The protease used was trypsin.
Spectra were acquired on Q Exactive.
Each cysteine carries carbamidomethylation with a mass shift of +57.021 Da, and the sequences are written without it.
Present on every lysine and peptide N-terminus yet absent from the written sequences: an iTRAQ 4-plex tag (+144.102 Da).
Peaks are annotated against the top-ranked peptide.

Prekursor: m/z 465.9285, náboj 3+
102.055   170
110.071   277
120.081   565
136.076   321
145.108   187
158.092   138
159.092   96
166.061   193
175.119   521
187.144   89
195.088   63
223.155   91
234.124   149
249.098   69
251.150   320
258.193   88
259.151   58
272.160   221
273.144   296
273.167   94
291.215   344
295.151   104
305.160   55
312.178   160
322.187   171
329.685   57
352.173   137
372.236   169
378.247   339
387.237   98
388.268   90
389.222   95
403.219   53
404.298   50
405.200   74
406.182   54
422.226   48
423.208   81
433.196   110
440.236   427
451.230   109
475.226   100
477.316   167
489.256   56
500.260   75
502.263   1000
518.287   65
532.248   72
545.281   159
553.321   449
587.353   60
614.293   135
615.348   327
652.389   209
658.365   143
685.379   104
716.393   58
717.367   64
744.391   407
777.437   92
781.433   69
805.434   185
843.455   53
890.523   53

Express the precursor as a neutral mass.
Multiplying (m/z − 1.00728) by 3 gives a neutral mass of 1394.764 Da.

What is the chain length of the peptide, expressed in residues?
Peptide length = 10 residues.

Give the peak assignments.
175.119: y1; 312.178: y2; 440.236: y3; 553.321: y4; 652.389: y5; 781.433: y6; 258.193: b1; 387.237: b2; 502.263: b3; 615.348: b4; 744.391: b5; 843.455: b6; 158.092: y1-NH3; 295.151: y2-NH3; 422.226: y3-H2O; 423.208: y3-NH3; 587.353: a4; 716.393: a5; 102.055: Imm-E; 110.071: Imm-H; 145.108: whole tag

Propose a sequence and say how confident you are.
LEDLEVIQHR
Match probability: 99%

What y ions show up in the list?
y1, y2, y3, y4, y5 and y6.

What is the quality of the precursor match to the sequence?
The m/z should be 465.9286 in theory, so the error is -0.2 ppm.

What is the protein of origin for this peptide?
Spectrin beta chain, non-erythrocytic 1 (Sptbn1, Q62261), residues 881 to 890.